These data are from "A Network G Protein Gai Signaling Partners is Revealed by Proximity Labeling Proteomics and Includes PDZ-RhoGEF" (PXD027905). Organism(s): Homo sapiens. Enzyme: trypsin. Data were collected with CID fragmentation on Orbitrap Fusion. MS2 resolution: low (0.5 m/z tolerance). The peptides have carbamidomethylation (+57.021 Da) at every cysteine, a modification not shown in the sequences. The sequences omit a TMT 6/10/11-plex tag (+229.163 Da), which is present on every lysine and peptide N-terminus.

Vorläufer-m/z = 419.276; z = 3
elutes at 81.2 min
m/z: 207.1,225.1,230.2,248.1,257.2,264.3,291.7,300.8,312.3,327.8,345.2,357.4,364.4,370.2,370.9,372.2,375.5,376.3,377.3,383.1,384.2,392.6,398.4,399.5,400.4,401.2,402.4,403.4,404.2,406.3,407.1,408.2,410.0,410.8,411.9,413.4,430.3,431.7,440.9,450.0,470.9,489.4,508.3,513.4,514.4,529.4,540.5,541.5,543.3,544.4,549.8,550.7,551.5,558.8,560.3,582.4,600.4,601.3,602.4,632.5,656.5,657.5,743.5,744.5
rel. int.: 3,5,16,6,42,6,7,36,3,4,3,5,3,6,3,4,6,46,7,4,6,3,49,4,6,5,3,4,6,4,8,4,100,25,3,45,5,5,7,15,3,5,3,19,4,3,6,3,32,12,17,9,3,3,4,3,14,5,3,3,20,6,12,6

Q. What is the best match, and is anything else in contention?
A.
* SLLISHK (high)

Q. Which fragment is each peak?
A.
ion	m/z
y1	376.3
y2	513.4
y2^2	257.2
y3	600.4
y3^2	300.8
b2	430.3
b3	543.3
b4	656.5
b5	743.5
y3-18	582.4
prec-18^3	413.4
y1 13C	377.3
y2 13C	514.4
b3 13C	544.4
y3 13C	601.3
b4 13C	657.5
b5 13C	744.5

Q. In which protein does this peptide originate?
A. Zinc finger protein 1 homolog (ZFP1, Q6P2D0), residues 197 to 203.

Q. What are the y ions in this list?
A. y1, y2 and y3.

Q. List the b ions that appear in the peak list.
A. b2, b3, b4 and b5.

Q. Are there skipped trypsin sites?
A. Zero.